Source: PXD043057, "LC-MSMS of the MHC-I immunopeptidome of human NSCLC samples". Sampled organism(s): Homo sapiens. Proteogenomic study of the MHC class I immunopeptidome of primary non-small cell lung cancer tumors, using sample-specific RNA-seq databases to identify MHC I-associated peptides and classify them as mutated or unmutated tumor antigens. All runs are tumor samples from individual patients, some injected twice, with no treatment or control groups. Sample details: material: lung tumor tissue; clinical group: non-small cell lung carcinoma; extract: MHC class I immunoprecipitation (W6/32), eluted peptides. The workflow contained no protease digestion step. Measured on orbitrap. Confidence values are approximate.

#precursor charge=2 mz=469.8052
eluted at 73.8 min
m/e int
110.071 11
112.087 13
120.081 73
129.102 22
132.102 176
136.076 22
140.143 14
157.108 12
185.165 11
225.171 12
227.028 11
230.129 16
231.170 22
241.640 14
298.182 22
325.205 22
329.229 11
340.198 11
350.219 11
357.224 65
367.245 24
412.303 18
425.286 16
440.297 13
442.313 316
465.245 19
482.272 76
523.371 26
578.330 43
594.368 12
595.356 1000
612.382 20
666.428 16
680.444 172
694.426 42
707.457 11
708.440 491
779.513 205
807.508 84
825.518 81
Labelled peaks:
112.087 imm(R-17)
132.102 y1
231.170 y2
298.182 b5(2+)
350.219 b3-17
367.245 b3
482.272 int. PRLD
578.330 b5-17
595.356 b5
680.444 a6
694.426 int. PRLDLV
708.440 b6
779.513 a7
807.508 b7
825.518 y7
Candidates, best first:
#1 IPRLDLVI	50%
#2 IPRLDIVI	50%
Mass alone cannot separate the I and L versions.
Neutral mass: 937.596 Da